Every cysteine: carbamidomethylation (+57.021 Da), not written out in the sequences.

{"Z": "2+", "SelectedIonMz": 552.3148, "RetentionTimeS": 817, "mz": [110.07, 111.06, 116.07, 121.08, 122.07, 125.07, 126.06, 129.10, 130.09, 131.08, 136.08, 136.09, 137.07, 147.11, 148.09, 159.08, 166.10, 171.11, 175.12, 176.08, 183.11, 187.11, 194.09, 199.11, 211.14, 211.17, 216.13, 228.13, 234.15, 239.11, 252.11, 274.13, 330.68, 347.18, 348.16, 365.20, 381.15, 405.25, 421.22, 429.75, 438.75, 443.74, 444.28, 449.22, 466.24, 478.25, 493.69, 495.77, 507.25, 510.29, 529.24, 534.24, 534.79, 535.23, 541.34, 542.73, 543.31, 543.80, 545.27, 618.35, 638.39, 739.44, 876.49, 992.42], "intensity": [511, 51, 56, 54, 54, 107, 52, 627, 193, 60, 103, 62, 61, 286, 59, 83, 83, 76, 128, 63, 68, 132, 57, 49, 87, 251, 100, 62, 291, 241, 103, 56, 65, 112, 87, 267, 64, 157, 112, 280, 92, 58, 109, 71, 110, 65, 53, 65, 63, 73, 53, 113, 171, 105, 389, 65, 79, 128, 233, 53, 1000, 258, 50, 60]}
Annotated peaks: 110.07: immonium H; 129.10: y1-H2O; 130.09: y1-NH3; 147.11: y1; 171.11: int TP-CO; 199.11: int TP; 216.13: y2-H2O; 228.13: b2; 234.15: y2; 239.11: int HT; 252.11: int NH; 330.68: b6^2; 347.18: b3-H2O; 348.16: b3-NH3; 365.20: b3; 405.25: int PPPL; 429.75: y8-H2O^2; 438.75: y8^2; 444.28: y4; 449.22: b4-NH3; 466.24: b4; 495.77: y9^2; 541.34: y5; 543.31: p-H2O^2; 543.80: p-NH3^2; 638.39: y6; 739.44: y7; 876.49: y8
Proposed peptides:
  INHTPPPLSK	99%
PTMs: none | Calculated mass: 1102.6135 Da | Mass error: +1.4 ppm | Share of listed intensity explained: 66% | Cleavages seen: 8 of 9 | Taxon: Homo sapiens | Cleavage: one end was not made by the enzyme | Stretches of unproven order: P7-L8

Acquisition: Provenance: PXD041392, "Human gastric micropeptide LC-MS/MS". This one is from Homo sapiens. The sample: extract: 3-10 kDa ultrafiltration fraction. Protease for the digest: trypsin. The experiment used Orbitrap Fusion Lumos as its mass spectrometer.